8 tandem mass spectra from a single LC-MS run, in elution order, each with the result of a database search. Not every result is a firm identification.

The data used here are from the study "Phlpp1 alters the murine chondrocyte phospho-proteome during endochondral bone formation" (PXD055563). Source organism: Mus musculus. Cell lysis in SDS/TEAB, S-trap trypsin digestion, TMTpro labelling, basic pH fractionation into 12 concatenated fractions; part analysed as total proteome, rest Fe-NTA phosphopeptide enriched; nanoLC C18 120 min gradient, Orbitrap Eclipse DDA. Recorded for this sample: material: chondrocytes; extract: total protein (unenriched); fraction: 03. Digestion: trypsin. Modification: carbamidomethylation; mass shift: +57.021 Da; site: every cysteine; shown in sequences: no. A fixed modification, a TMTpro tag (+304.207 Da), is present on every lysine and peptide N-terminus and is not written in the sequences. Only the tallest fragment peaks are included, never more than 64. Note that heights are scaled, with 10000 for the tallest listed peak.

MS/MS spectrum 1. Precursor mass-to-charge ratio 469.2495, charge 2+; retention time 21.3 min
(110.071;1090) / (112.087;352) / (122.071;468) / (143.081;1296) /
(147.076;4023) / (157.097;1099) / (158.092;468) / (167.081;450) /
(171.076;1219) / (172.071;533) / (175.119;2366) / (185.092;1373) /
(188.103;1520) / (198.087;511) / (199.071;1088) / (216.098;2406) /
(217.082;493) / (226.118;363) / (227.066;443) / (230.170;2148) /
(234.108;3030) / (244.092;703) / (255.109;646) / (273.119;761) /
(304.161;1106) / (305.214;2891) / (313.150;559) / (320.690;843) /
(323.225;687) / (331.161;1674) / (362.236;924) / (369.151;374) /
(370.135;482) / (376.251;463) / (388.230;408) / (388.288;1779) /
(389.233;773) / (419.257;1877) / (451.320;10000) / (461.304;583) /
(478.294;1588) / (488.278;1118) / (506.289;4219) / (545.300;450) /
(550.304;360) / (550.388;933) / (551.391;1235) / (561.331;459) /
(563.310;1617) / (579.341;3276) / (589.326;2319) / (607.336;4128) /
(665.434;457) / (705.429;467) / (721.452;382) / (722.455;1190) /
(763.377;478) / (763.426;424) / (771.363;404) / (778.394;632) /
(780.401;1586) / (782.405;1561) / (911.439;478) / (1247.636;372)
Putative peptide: GGSTPSQ
Reliability: probable, 85%
Backbone bonds with an ion: 6 of 6
From protein: Bcl2-associated agonist of cell death (Bad, Q61337)
Residues: 198-204
Precursor neutral mass: 936.484 Da
Order not shown by the fragments: none
Ions assigned: y1 at 147.076, y2-H2O at 216.098, y2-NH3 at 217.082, y2 at 234.108, intact tag at 305.214, y3-H2O at 313.150, y3 at 331.161, b1 at 362.236, b2 at 419.257, a3 at 478.294, b3-H2O at 488.278, b3 at 506.289, a4 at 579.341, b4-H2O at 589.326, b4 at 607.336

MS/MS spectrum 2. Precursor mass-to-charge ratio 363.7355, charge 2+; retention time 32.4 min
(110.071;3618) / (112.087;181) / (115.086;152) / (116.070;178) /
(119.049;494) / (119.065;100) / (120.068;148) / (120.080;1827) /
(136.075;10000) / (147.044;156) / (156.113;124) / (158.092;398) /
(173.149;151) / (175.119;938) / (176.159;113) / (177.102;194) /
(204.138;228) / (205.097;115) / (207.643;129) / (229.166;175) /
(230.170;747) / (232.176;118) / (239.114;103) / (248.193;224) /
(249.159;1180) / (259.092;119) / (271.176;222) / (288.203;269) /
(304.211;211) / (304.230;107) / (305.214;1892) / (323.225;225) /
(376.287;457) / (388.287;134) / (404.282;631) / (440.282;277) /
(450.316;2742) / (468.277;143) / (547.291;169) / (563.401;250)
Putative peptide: unknown
Precursor neutral mass: 725.456 Da

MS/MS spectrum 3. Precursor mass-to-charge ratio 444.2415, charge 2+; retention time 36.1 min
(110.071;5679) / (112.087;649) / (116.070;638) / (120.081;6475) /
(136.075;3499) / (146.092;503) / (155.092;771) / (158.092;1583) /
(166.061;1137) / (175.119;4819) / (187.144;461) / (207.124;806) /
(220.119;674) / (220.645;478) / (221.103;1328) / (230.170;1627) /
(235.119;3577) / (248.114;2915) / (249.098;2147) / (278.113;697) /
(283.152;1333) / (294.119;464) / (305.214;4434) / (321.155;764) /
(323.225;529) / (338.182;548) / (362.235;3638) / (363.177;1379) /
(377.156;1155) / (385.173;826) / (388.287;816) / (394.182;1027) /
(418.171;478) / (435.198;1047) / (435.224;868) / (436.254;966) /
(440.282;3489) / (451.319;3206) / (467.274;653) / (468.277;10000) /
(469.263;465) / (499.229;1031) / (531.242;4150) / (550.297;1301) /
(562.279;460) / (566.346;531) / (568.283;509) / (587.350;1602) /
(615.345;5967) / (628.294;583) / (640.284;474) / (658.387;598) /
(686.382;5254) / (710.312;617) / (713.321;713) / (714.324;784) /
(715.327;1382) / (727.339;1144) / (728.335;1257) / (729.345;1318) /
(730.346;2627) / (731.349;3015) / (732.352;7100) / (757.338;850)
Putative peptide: no reliable match
Precursor neutral mass: 886.468 Da

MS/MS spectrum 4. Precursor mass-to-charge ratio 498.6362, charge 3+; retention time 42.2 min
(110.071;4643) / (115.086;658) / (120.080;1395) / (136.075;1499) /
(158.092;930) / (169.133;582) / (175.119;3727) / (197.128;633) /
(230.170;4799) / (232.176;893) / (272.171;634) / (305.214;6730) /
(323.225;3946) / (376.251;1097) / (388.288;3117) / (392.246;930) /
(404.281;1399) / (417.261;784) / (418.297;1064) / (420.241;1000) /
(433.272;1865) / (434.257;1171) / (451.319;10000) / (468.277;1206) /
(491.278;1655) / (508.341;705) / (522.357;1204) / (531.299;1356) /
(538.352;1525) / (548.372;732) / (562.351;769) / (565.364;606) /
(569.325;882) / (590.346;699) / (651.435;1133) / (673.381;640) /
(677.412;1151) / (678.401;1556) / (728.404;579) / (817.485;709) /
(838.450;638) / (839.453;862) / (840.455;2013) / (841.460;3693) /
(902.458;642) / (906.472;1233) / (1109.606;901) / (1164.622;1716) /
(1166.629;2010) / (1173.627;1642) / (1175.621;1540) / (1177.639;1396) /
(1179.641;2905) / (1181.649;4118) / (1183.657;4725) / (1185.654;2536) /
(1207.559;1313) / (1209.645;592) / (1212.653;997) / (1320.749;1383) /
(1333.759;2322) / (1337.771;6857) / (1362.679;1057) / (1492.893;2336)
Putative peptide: QLDRPEK
Reliability: likely, 65%
Precursor neutral mass: 1492.887 Da
Ions assigned: intact tag at 305.214, y4 2+ at 417.261, b1 at 433.272, y1 at 451.319, y2-H2O at 562.351, y3 at 677.412, b4 at 817.485

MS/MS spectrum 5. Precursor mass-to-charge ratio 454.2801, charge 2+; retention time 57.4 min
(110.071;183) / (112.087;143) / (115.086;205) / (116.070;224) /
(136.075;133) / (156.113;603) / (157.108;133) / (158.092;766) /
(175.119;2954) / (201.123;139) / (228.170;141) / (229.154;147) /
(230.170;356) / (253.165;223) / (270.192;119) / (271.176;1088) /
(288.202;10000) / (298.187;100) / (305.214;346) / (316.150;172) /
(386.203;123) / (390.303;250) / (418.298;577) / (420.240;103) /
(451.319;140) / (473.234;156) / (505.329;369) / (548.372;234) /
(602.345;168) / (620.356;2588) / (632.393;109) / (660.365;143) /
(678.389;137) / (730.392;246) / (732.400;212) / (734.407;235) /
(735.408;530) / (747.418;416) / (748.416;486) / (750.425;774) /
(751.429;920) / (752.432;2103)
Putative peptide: unknown
Precursor neutral mass: 906.546 Da

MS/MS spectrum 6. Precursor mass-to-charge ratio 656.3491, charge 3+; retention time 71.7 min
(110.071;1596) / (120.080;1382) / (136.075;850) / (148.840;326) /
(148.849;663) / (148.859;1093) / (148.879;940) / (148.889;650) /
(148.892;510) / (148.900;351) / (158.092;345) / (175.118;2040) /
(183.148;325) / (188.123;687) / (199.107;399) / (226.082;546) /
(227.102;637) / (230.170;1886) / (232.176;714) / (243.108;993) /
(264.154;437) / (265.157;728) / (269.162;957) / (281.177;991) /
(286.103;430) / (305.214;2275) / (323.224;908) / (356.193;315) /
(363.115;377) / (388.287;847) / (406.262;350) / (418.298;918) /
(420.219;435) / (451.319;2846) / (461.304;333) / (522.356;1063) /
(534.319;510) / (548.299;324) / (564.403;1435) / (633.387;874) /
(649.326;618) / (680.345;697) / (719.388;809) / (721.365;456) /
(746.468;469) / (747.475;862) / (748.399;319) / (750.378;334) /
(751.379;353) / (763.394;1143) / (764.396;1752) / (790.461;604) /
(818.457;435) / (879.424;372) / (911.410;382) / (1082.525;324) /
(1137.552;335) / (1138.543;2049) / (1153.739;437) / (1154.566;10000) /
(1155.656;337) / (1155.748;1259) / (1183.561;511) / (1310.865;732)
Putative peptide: unknown
Precursor neutral mass: 1966.025 Da

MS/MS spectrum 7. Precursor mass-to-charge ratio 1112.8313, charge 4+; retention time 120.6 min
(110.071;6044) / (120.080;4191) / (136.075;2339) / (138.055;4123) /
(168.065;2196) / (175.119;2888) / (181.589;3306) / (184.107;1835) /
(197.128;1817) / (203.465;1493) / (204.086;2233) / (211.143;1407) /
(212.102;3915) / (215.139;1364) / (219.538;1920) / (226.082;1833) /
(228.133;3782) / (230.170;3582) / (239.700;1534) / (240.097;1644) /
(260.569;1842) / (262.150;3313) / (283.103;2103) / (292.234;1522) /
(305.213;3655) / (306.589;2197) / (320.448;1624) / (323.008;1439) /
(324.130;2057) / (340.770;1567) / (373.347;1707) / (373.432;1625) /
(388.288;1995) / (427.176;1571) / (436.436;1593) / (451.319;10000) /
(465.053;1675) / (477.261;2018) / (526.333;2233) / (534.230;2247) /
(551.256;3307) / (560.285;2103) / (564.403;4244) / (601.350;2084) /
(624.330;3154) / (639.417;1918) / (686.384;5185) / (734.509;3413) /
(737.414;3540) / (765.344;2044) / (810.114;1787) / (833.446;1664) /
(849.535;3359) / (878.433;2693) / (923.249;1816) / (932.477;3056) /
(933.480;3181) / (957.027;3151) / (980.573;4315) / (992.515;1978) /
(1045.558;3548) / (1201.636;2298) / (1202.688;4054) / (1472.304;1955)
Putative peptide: none found
Precursor neutral mass: 4447.296 Da

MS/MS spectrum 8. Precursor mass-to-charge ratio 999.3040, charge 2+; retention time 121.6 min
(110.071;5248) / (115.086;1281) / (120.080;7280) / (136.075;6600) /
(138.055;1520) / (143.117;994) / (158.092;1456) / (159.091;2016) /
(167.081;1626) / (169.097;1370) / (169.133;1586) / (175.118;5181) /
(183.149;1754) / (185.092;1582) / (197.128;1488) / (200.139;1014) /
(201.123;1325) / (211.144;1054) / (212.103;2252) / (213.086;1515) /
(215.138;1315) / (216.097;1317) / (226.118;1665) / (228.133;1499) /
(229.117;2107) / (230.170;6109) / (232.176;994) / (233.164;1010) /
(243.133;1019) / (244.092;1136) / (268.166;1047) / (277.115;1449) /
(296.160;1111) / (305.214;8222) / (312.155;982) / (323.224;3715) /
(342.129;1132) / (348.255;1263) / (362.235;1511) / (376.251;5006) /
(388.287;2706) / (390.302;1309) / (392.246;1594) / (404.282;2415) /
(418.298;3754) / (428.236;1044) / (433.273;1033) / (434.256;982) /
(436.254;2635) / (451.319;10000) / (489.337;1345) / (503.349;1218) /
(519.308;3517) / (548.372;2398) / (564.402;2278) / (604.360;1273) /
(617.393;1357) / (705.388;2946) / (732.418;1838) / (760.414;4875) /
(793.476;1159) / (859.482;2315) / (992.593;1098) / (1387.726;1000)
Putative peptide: unknown
Precursor neutral mass: 1996.593 Da